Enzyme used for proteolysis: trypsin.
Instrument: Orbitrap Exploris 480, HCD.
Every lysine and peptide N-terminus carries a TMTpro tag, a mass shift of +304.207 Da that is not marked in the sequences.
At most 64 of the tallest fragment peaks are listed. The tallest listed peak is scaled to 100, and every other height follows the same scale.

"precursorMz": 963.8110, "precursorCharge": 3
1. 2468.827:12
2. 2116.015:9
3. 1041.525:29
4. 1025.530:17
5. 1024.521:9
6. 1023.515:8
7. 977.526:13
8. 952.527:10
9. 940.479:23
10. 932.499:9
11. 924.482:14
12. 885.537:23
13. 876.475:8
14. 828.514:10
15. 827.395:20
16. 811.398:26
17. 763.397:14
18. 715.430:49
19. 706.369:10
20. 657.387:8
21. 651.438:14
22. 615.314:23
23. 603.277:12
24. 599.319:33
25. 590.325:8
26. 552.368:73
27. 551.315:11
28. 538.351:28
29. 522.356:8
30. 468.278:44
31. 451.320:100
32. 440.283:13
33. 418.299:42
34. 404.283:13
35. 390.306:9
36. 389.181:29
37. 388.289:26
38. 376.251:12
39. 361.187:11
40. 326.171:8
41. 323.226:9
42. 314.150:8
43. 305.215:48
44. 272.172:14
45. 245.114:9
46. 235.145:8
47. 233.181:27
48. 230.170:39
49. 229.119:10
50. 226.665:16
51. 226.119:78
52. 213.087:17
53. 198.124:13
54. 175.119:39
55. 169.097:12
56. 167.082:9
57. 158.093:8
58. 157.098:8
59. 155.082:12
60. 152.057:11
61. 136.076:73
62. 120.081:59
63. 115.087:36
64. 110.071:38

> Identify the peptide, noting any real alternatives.
YM[+15.9949]PDLTPQYVDDMDGLYTK
ID confidence: highly likely
Alternatives: YMPDLTPQYVDDM[+15.9949]DGLYTK (less likely)
The fragments leave the site open.

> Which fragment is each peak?
y1 451.320; y2 552.368; y3 715.430; y4 828.514; y5 885.537; b1 468.278; b2 615.314; b4 827.395; b5 940.479; b6 1041.525; b2-CH4SO 551.315; b4-CH4SO 763.397; b5-CH4SO 876.475; b6-CH4SO 977.526; b6-H2O 1023.515; a1 440.283; int(PDL) 326.171; int(PQY) 389.181; int(PQYVD) 603.277; Y immonium 136.076; intact tag 305.215; b6-H2O isotope 1024.521

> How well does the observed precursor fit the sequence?
The m/z calculates to 963.8109, so the error is +0.1 ppm.